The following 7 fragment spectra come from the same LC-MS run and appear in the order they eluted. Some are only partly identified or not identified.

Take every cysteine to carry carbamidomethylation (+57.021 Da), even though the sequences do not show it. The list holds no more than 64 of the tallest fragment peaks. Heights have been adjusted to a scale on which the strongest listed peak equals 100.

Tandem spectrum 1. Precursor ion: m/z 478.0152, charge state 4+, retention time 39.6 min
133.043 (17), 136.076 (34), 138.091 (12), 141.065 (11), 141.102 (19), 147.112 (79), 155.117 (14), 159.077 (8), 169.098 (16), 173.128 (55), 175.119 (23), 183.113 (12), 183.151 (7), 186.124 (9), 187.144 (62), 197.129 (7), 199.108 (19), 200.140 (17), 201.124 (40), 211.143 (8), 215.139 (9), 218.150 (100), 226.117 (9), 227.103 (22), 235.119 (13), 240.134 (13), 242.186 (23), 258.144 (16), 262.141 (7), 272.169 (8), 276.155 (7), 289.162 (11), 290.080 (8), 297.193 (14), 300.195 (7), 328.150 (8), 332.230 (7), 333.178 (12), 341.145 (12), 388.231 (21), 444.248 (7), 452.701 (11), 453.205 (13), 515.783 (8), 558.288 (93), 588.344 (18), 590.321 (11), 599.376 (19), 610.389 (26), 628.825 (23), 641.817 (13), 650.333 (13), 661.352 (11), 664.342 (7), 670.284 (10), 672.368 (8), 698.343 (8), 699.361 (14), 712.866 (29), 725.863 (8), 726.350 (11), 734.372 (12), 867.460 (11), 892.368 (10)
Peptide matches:
1. VTIKPAPETEKR[+0.9840]PQDAK (unlikely)
Assigned peaks:
133.043 17 ?
136.076 34 ?
138.091 12 ?
141.065 11 ?
141.102 19 ?
147.112 79 y1
155.117 14 ?
159.077 8 ?
169.098 16 ?
173.128 55 a2
175.119 23 ?
183.113 12 b2-H2O
183.151 7 ?
186.124 9 ?
187.144 62 ?
197.129 7 ?
199.108 19 ?
200.140 17 y2-H2O
201.124 40 b2
211.143 8 ?
215.139 9 ?
218.150 100 y2
226.117 9 ?
227.103 22 ?
235.119 13 ?
240.134 13 ?
242.186 23 ?
258.144 16 ?
262.141 7 ?
272.169 8 ?
276.155 7 ?
289.162 11 ?
290.080 8 ?
297.193 14 int. KPA
300.195 7 ?
328.150 8 int. PET
332.230 7 ?
333.178 12 y3
341.145 12 int. PQD
388.231 21 ?
444.248 7 ?
452.701 11 ?
453.205 13 ?
515.783 8 ?
558.288 93 y5
588.344 18 ?
590.321 11 ?
599.376 19 ?
610.389 26 b6
628.825 23 ?
641.817 13 y11-NH3++
650.333 13 y11++
661.352 11 ?
664.342 7 ?
670.284 10 ?
672.368 8 ?
698.343 8 y6-NH3
699.361 14 ?
712.866 29 ?
725.863 8 y13-NH3++
726.350 11 ?
734.372 12 y13++
867.460 11 ?
892.368 10 ?

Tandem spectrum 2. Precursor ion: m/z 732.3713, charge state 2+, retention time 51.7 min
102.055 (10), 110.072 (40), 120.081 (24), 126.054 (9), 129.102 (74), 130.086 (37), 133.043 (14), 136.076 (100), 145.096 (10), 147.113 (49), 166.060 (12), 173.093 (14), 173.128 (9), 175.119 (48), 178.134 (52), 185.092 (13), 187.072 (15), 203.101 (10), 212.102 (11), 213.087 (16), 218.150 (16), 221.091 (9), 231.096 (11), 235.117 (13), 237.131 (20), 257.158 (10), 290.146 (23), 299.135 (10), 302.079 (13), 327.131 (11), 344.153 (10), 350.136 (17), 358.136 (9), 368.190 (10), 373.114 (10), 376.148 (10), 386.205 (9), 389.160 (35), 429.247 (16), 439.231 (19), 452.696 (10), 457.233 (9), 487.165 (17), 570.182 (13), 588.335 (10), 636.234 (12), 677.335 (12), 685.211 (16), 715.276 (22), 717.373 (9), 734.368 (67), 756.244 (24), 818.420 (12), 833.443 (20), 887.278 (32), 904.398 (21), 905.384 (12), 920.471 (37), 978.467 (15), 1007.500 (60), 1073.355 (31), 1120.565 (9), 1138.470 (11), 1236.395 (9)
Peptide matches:
1. ATGGGLSSVGGGS[+27.9949]STIK (unlikely)
2. ATGGGLSSVGGGSS[+27.9949]TIK (unlikely)
3. ATGGGLSSVGGGSST[+27.9949]IK (unlikely)
The peaks do not settle the modification site.
Protein match: Keratin, type II cytoskeletal 6B (KRT6B, P04259); Residues: 534-550; Species: Homo sapiens
Assigned peaks for the leading candidate:
102.055 10 ?
110.072 40 ?
120.081 24 ?
126.054 9 ?
129.102 74 y1-H2O
130.086 37 y1-NH3
133.043 14 ?
136.076 100 ?
145.096 10 a2
147.113 49 y1
166.060 12 ?
173.093 14 b2
173.128 9 ?
175.119 48 ?
178.134 52 ?
185.092 13 ?
187.072 15 ?
203.101 10 ?
212.102 11 b3-H2O
213.087 16 ?
218.150 16 ?
221.091 9 ?
231.096 11 ?
235.117 13 ?
237.131 20 ?
257.158 10 ?
290.146 23 ?
299.135 10 ?
302.079 13 ?
327.131 11 ?
344.153 10 b5
350.136 17 ?
358.136 9 ?
368.190 10 ?
373.114 10 ?
376.148 10 ?
386.205 9 ?
389.160 35 ?
429.247 16 a6
439.231 19 b6-H2O
452.696 10 ?
457.233 9 b6
487.165 17 ?
570.182 13 ?
588.335 10 ?
636.234 12 ?
677.335 12 y7
685.211 16 ?
715.276 22 ?
717.373 9 ?
734.368 67 y8
756.244 24 ?
818.420 12 ?
833.443 20 y9
887.278 32 ?
904.398 21 ?
905.384 12 ?
920.471 37 y10
978.467 15 ?
1007.500 60 y11
1073.355 31 ?
1120.565 9 y12
1138.470 11 ?
1236.395 9 ?

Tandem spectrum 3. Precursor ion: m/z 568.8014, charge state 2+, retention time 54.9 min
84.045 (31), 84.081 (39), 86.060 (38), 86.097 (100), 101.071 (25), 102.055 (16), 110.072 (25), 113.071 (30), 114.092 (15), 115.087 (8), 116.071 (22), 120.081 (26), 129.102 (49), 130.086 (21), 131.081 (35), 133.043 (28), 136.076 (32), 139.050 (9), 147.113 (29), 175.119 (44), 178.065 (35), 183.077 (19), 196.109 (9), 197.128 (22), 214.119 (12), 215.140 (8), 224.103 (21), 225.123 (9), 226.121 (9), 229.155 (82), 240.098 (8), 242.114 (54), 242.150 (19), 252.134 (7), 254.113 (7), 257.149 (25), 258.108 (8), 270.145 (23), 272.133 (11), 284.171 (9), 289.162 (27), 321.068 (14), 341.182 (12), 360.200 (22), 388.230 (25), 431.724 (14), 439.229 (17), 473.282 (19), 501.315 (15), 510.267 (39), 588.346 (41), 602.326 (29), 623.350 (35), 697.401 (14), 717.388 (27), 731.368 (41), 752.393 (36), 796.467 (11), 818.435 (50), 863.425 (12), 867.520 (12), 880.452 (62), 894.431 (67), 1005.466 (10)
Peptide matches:
1. LE[+14.0157]QEIATYR (probable)
Modifications: methylation on E2; Calculated monoisotopic mass: 1135.5873 Da; Intensity explained: 34%; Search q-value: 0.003; Stretches of unproven order: L1-E2, T7-Y8
Assigned peaks:
84.045 31 immonium E-H2O
84.081 39 ?
86.060 38 ?
86.097 100 immonium L/I
101.071 25 immonium Q
102.055 16 immonium E
110.072 25 ?
113.071 30 ?
114.092 15 ?
115.087 8 ?
116.071 22 ?
120.081 26 ?
129.102 49 ?
130.086 21 ?
131.081 35 ?
133.043 28 ?
136.076 32 immonium Y
139.050 9 ?
147.113 29 ?
175.119 44 y1
178.065 35 ?
183.077 19 ?
196.109 9 ?
197.128 22 ?
214.119 12 ?
215.140 8 ?
224.103 21 ?
225.123 9 ?
226.121 9 ?
229.155 82 a2
240.098 8 ?
242.114 54 ?
242.150 19 ?
252.134 7 ?
254.113 7 ?
257.149 25 b2
258.108 8 ?
270.145 23 ?
272.133 11 ?
284.171 9 ?
289.162 27 ?
321.068 14 ?
341.182 12 ?
360.200 22 ?
388.230 25 ?
431.724 14 y7-H2O++
439.229 17 y3
473.282 19 ?
501.315 15 ?
510.267 39 y4
588.346 41 ?
602.326 29 ?
623.350 35 y5
697.401 14 ?
717.388 27 ?
731.368 41 ?
752.393 36 y6
796.467 11 ?
818.435 50 ?
863.425 12 y7-NH3
867.520 12 ?
880.452 62 y7
894.431 67 ?
1005.466 10 ?

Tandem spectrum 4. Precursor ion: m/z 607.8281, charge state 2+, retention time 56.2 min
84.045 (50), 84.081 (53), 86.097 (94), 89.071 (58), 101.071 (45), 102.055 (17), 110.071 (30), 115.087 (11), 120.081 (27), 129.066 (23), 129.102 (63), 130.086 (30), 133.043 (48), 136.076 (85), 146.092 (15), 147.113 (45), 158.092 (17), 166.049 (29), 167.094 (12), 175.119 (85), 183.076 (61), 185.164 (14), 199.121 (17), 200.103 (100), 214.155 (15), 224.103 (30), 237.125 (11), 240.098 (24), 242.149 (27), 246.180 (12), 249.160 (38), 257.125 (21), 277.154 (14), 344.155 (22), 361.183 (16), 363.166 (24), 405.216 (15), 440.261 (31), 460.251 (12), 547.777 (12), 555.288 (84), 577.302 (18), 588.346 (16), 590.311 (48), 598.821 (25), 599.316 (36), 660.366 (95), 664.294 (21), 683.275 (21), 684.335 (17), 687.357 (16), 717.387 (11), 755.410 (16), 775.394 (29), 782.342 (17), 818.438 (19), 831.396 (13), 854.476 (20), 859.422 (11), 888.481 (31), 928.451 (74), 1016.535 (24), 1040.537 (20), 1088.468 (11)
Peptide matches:
1. [+42.0106]-RQLDSIVGER (probable)
Modifications: acetylation on the N-terminus; Calculated monoisotopic mass: 1213.6415 Da; Intensity explained: 38%; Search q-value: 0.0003; Stretches of unproven order: S5-I6, G8-E9
Assigned peaks:
84.045 50 immonium E-H2O
84.081 53 ?
86.097 94 immonium L/I
89.071 58 ?
101.071 45 immonium Q
102.055 17 immonium E
110.071 30 ?
115.087 11 ?
120.081 27 ?
129.066 23 ?
129.102 63 ?
130.086 30 ?
133.043 48 ?
136.076 85 ?
146.092 15 ?
147.113 45 ?
158.092 17 y1-NH3
166.049 29 ?
167.094 12 ?
175.119 85 y1
183.076 61 ?
185.164 14 ?
199.121 17 b1
200.103 100 ?
214.155 15 ?
224.103 30 ?
237.125 11 ?
240.098 24 ?
242.149 27 ?
246.180 12 ?
249.160 38 ?
257.125 21 ?
277.154 14 ?
344.155 22 y3-NH3
361.183 16 y3
363.166 24 ?
405.216 15 ?
440.261 31 b3
460.251 12 y4
547.777 12 ?
555.288 84 b4
577.302 18 ?
588.346 16 ?
590.311 48 ?
598.821 25 p-H2O++
599.316 36 p-NH3++
660.366 95 y6
664.294 21 ?
683.275 21 ?
684.335 17 ?
687.357 16 ?
717.387 11 ?
755.410 16 b6
775.394 29 y7
782.342 17 ?
818.438 19 ?
831.396 13 ?
854.476 20 b7
859.422 11 ?
888.481 31 y8
928.451 74 ?
1016.535 24 y9
1040.537 20 b9
1088.468 11 ?

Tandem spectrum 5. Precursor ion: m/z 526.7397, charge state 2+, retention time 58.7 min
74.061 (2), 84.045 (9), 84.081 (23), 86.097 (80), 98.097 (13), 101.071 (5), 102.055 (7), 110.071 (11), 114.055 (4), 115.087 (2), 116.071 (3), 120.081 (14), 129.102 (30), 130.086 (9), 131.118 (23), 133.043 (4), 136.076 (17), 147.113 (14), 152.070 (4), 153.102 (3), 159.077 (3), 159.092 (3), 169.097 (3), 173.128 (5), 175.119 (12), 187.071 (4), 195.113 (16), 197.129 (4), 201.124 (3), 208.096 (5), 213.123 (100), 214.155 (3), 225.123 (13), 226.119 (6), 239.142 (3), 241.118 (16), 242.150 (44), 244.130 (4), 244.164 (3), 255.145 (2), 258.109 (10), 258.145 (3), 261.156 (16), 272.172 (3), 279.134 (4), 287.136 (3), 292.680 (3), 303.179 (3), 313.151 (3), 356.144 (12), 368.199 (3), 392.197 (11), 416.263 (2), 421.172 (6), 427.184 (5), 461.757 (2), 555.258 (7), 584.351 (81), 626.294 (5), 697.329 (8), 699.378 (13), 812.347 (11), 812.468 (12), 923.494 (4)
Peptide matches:
1. [+26.0157]-DVDAAYMNK (probable)
Modifications: an acetaldehyde adduct on the N-terminus; Calculated monoisotopic mass: 1051.4644 Da; Intensity explained: 41%; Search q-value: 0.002; Stretches of unproven order: D1-V2
Assigned peaks:
74.061 2 ?
84.045 9 ?
84.081 23 immonium K-NH3
86.097 80 ?
98.097 13 ?
101.071 5 ?
102.055 7 ?
110.071 11 ?
114.055 4 a1
115.087 2 ?
116.071 3 ?
120.081 14 ?
129.102 30 y1-H2O
130.086 9 y1-NH3
131.118 23 ?
133.043 4 ?
136.076 17 immonium Y
147.113 14 y1
152.070 4 ?
153.102 3 ?
159.077 3 ?
159.092 3 ?
169.097 3 ?
173.128 5 ?
175.119 12 ?
187.071 4 ?
195.113 16 ?
197.129 4 ?
201.124 3 ?
208.096 5 ?
213.123 100 a2
214.155 3 ?
225.123 13 ?
226.119 6 ?
239.142 3 ?
241.118 16 b2
242.150 44 ?
244.130 4 y2-NH3
244.164 3 ?
255.145 2 ?
258.109 10 int. DAA
258.145 3 ?
261.156 16 y2
272.172 3 ?
279.134 4 ?
287.136 3 ?
292.680 3 ?
303.179 3 ?
313.151 3 ?
356.144 12 b3
368.199 3 ?
392.197 11 y3
416.263 2 ?
421.172 6 int. DAAY
427.184 5 b4
461.757 2 ?
555.258 7 y4
584.351 81 ?
626.294 5 y5
697.329 8 y6
699.378 13 ?
812.347 11 y7
812.468 12 ?
923.494 4 ?

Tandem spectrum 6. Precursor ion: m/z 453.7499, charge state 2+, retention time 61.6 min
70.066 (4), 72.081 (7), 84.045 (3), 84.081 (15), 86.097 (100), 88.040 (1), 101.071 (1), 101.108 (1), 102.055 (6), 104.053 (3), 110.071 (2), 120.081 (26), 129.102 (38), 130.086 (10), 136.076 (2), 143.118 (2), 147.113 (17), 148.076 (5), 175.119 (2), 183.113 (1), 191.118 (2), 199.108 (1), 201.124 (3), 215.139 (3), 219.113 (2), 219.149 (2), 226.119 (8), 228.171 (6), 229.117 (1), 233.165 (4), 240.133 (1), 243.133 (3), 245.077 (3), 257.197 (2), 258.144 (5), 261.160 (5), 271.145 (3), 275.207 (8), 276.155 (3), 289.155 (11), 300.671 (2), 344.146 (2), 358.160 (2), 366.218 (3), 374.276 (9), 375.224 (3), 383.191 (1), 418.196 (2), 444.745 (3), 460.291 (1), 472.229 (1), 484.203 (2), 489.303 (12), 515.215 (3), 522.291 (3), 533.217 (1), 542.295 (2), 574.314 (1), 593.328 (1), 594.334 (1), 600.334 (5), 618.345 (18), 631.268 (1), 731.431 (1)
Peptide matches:
1. [+27.9949]-FLEDVKK (probable)
Modifications: formylation on the N-terminus; Calculated monoisotopic mass: 905.4858 Da; Intensity explained: 83%; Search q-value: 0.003; Protein match: Alpha-1-antitrypsin (SERPINA1, P01009); Residues: 154-160; Species: Homo sapiens; Stretches of unproven order: none
Assigned peaks:
70.066 4 ?
72.081 7 immonium V
84.045 3 immonium E-H2O
84.081 15 immonium K-NH3
86.097 100 immonium L/I
88.040 1 immonium D
101.071 1 ?
101.108 1 immonium K
102.055 6 immonium E
104.053 3 ?
110.071 2 ?
120.081 26 immonium F
129.102 38 y1-H2O
130.086 10 y1-NH3
136.076 2 ?
143.118 2 ?
147.113 17 y1
148.076 5 a1
175.119 2 ?
183.113 1 ?
191.118 2 ?
199.108 1 ?
201.124 3 ?
215.139 3 int. LE-CO
219.113 2 ?
219.149 2 ?
226.119 8 ?
228.171 6 int. VK
229.117 1 ?
233.165 4 ?
240.133 1 ?
243.133 3 int. LE
245.077 3 int. ED
257.197 2 y2-H2O
258.144 5 ?
261.160 5 a2
271.145 3 b2-H2O
275.207 8 y2
276.155 3 ?
289.155 11 b2
300.671 2 y5-H2O++
344.146 2 int. EDV
358.160 2 int. LED
366.218 3 y6++
374.276 9 y3
375.224 3 ?
383.191 1 ?
418.196 2 b3
444.745 3 p-H2O++
460.291 1 ?
472.229 1 ?
484.203 2 ?
489.303 12 y4
515.215 3 b4-H2O
522.291 3 ?
533.217 1 ?
542.295 2 ?
574.314 1 ?
593.328 1 ?
594.334 1 ?
600.334 5 y5-H2O
618.345 18 y5
631.268 1 ?
731.431 1 y6

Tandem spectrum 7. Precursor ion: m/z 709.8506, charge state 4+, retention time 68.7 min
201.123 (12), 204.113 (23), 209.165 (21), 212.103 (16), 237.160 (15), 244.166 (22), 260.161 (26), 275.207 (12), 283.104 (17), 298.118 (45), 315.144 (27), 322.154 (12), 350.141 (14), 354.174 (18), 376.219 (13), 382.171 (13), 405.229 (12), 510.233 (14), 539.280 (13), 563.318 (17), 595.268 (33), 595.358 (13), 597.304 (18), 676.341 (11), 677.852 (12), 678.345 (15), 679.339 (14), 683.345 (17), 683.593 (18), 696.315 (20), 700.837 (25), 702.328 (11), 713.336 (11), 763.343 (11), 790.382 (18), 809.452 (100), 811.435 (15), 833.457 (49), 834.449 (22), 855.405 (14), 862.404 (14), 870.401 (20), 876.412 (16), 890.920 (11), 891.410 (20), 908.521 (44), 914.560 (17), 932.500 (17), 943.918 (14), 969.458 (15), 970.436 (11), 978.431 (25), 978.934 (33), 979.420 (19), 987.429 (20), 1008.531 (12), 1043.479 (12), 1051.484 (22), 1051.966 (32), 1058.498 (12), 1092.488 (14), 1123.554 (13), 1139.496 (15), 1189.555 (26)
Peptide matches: no peptide assigned

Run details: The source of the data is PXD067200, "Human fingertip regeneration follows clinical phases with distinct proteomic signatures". Sample organism: Homo sapiens. Conditions of this sample: material: wound fluid; clinical group: fingertip amputation wound; treatment: silicone finger cap. The digest was prepared with trypsin. Instrument | Q Exactive HF.